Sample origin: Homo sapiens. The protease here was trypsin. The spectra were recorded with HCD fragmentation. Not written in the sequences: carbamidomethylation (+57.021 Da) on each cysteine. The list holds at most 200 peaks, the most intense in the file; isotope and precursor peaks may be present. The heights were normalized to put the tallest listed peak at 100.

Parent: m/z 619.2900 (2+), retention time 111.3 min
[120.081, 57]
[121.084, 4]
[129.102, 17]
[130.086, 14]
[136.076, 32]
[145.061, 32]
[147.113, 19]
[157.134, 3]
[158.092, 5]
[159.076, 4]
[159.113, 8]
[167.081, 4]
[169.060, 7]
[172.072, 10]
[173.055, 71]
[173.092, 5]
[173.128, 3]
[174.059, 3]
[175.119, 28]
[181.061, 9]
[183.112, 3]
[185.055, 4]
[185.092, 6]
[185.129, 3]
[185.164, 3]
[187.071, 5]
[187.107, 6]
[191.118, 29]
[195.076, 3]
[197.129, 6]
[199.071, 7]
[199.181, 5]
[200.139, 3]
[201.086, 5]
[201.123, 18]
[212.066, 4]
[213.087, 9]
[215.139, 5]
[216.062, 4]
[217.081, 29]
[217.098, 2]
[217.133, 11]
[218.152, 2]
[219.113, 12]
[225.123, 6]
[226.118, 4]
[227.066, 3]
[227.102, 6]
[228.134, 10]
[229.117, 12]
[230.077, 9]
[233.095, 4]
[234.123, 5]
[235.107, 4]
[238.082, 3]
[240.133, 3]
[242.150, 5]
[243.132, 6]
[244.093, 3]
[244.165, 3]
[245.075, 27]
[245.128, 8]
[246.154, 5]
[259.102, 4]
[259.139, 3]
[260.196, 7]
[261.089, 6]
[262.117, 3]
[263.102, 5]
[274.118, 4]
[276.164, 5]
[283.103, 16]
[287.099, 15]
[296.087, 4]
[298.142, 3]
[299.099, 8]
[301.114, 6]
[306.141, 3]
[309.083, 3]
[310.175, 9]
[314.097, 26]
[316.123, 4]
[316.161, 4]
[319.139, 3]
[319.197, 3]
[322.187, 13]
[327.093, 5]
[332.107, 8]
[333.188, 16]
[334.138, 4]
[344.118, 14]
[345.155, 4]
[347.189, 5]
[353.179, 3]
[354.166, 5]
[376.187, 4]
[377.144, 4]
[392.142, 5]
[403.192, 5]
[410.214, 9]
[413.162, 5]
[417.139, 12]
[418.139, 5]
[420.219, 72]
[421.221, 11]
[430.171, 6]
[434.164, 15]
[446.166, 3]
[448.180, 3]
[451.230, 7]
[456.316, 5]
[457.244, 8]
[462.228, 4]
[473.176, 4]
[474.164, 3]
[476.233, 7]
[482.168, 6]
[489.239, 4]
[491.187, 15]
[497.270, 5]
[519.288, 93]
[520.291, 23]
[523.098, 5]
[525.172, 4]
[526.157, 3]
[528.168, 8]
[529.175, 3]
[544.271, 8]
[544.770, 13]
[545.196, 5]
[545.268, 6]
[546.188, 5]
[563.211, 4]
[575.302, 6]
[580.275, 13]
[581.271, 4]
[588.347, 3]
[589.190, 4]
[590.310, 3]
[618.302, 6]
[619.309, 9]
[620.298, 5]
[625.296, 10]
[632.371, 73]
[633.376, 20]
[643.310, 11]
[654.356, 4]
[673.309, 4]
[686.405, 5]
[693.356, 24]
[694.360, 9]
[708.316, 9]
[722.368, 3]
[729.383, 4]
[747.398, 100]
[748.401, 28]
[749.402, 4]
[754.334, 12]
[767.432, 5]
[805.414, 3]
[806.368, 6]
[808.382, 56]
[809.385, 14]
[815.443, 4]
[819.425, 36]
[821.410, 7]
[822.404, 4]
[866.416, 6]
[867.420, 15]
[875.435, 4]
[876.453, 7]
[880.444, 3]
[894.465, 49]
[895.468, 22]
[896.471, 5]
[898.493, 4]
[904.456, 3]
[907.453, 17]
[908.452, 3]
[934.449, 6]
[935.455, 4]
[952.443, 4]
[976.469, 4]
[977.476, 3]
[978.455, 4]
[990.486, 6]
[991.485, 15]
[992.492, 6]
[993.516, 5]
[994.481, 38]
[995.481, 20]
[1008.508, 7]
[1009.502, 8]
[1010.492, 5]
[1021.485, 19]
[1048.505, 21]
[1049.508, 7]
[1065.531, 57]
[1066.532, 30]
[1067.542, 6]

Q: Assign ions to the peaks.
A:
immonium F	120.081
immonium F 13C	121.084
a1	145.061
y1-17	158.092
int. GT	159.076
int. VS-28	159.113
int. GN	172.072
b1	173.055
b1 13C	174.059
y1	175.119
int. VS	187.107
int. DI-28	201.123
b2-18	212.066
int. DI	229.117
b2	230.077
int. NF-28	234.123
int. FD-28	235.107
y2-17	259.139
int. NF	262.117
int. FD	263.102
y2	276.164
a3	316.123
y3-17	316.161
int. GNF	319.139
b3-17	327.093
y3	333.188
b3	344.118
int. FDI	376.187
int. NFD	377.144
y4-17	403.192
y4	420.219
y4 13C	421.221
int. GNFD	434.164
b4-18	473.176
b4-17	474.164
b4	491.187
y5	519.288
y5 13C	520.291
b5-17	589.190
y6	632.371
y6 13C	633.376
y7-18	729.383
y7	747.398
y7 13C	748.401
y7 13C2	749.402
y8-18	876.453
y8	894.465
y8 13C	895.468
y8 13C2	896.471
y9-17	991.485
y9-17 13C	992.492
y9	1008.508
y10-17	1048.505
y10-17 13C	1049.508
y10	1065.531
y10 13C	1066.532
y10 13C2	1067.542

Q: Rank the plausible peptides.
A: (carb)-EGNFDIVSGTR
Estimated probability: 99%

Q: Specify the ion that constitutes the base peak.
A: Ion y7 is the peak at m/z 747.398: the last 7 residues (DIVSGTR), charge 1+.

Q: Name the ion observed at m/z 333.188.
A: The ion y3 gives the peak at m/z 333.188; it corresponds to the last 3 residues (GTR), charge 1+.

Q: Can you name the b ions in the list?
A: b1, b2, b3 and b4.